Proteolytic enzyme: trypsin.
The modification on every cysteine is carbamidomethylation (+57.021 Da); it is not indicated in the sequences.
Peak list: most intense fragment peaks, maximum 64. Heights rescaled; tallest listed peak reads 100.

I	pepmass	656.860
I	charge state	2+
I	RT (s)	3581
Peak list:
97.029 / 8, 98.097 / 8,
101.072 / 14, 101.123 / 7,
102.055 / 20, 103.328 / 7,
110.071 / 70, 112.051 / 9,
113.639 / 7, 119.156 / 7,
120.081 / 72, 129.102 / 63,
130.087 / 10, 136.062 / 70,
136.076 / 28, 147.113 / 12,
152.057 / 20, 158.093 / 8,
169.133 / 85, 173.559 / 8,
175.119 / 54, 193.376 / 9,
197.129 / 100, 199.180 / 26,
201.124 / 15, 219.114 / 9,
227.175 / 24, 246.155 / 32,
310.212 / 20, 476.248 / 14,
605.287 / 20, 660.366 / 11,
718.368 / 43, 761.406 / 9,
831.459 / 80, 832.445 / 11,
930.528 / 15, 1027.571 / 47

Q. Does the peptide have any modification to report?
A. The answer is no.

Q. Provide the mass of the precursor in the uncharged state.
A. With 1.00728 as the proton mass, (m/z − 1.00728) × 2 = 1311.705 Da.

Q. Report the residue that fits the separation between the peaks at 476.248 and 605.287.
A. The gap amounts to 129.039; the matching residue is glutamate (E) at residue mass 129.043.

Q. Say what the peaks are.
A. 102.06 = E immonium, 158.09 = y1-NH3, 175.12 = y1, 246.16 = y2, 310.21 = internal IPV, 476.25 = y4, 605.29 = y5, 718.37 = y6, 831.46 = y7, 930.53 = y8, 1027.57 = y9

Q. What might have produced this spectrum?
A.
#1 DGIPVLLETEAR	firm

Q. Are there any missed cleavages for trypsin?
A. None were missed.

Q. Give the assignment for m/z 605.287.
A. The peak at m/z 605.287 is the ion y5, which here means the last 5 residues (ETEAR), charge 1+.

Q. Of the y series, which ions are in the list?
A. y1, y2, y4, y5, y6, y7, y8 and y9.